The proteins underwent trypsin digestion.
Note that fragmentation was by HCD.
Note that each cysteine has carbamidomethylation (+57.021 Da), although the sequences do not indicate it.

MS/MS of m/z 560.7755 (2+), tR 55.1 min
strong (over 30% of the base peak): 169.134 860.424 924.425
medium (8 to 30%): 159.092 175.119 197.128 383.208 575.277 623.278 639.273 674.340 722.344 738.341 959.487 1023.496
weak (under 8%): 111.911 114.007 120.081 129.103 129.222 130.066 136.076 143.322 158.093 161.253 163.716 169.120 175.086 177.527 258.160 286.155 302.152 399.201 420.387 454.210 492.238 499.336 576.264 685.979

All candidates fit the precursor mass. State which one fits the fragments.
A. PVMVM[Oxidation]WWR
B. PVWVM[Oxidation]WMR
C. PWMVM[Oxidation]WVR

B; PVWVM[Oxidation]WMR.

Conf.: 0.98
Assigned peaks: 158.093 -> y1-NH3; 159.092 -> imm. W; 169.134 -> a2; 175.119 -> y1; 197.128 -> b2; 258.160 -> int. VW-CO; 286.155 -> int. VW; 383.208 -> b3; 492.238 -> y3; 575.277 -> y4-CH4SO; 639.273 -> y4; 674.340 -> y5-CH4SO; 738.341 -> y5; 860.424 -> y6-CH4SO; 924.425 -> y6; 959.487 -> y7-CH4SO; 1023.496 -> y7